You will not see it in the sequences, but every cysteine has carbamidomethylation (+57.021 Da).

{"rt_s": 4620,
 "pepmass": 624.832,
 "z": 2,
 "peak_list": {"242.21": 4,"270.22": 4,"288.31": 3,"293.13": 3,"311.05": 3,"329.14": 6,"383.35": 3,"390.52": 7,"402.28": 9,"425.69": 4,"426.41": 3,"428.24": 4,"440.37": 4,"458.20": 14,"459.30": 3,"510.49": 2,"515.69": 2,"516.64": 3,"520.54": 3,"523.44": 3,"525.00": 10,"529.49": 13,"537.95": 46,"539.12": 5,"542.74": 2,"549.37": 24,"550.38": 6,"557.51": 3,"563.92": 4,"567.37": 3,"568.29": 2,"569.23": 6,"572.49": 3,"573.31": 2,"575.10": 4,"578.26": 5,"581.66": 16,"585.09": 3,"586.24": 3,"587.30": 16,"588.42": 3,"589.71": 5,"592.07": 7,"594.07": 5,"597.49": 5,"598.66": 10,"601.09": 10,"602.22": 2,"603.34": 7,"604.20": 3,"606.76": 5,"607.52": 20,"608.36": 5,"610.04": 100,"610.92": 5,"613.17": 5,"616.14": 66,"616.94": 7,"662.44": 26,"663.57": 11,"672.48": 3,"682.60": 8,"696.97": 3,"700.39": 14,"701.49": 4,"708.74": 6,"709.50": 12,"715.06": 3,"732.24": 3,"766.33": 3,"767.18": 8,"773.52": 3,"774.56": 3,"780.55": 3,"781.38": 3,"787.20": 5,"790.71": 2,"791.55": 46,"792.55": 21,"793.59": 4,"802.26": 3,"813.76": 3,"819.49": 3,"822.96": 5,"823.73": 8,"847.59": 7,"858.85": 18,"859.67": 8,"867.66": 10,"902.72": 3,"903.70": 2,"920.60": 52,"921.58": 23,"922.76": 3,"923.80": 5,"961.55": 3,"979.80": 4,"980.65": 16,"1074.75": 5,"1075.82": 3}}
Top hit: [Delta:H(2)C(2)]-SSKEELFNLR
Conf.: high, 85%
Other contenders: something unlisted - very low, 15%
Mods: an acetaldehyde adduct on the N-terminus; Theoretical neutral mass: 1247.6510 Da; Explained intensity: 45%; Backbone bonds with an ion: 8 of 9; Precursor neutral mass: 1247.649 Da; Residues whose order the peaks leave open: S1-S2
Annotation:
616.14 precursor-18^2
920.60 y(7)
537.95 b(9)^2
791.55 y(6)
662.44 y(5)
549.37 y(4)
921.58 y(7) M+1
792.55 y(6) M+1
587.30 b(5)
458.20 b(4)
700.39 b(6)
663.57 y(5) M+1
525.00 y(8)^2
402.28 y(3)
550.38 y(4) M+1
329.14 b(3)
701.49 b(6) M+1
270.22 y(2)-18
588.42 b(5) M+1
961.55 b(8)
288.31 y(2)
773.52 y(6)-18
459.30 b(4) M+1

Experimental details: Material from Staphylococcus aureus subsp. aureus str. Newman was analysed. Proteolytic enzyme: trypsin. Fragmentation by CID. The fragment scans are low resolution (about ±0.5 m/z).